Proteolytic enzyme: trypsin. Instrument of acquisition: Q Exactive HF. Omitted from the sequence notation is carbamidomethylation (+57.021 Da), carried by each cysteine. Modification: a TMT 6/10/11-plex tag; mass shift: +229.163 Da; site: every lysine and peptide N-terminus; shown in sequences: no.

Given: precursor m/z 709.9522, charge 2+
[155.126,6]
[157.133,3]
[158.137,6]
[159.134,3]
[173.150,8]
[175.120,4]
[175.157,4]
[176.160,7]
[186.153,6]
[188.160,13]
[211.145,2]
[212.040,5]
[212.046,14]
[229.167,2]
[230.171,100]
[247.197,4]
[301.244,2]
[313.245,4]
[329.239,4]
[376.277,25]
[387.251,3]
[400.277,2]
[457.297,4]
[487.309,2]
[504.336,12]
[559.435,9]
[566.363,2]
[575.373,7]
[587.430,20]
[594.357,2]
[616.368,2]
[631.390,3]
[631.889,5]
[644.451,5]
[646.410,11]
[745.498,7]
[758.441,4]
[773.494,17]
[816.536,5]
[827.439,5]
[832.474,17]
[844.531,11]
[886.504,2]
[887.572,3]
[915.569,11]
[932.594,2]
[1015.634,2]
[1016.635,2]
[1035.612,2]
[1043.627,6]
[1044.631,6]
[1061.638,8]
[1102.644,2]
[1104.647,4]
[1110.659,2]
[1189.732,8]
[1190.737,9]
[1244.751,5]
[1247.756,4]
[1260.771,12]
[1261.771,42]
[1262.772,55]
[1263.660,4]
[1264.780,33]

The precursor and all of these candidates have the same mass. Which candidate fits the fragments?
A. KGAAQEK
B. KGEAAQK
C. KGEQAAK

B, i.e. KGEAAQK. Matching b and y ions: 5 for A, 11 for B and 7 for C.

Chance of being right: 99%
Assignments:
| m/z | ion |
|---|---|
| 376.277 | y1 |
| 504.336 | y2 |
| 575.373 | y3 |
| 646.410 | y4 |
| 832.474 | y6 |
| 587.430 | b1 |
| 644.451 | b2 |
| 773.494 | b3 |
| 844.531 | b4 |
| 915.569 | b5 |
| 1043.627 | b6 |
| 487.309 | y2-NH3 |
| 559.435 | a1 |
| 745.498 | a3 |
| 816.536 | a4 |
| 887.572 | a5 |
| 1015.634 | a6 |
| 230.171 | whole tag |
| 1016.635 | a6 isotope |
| 1044.631 | b6 isotope |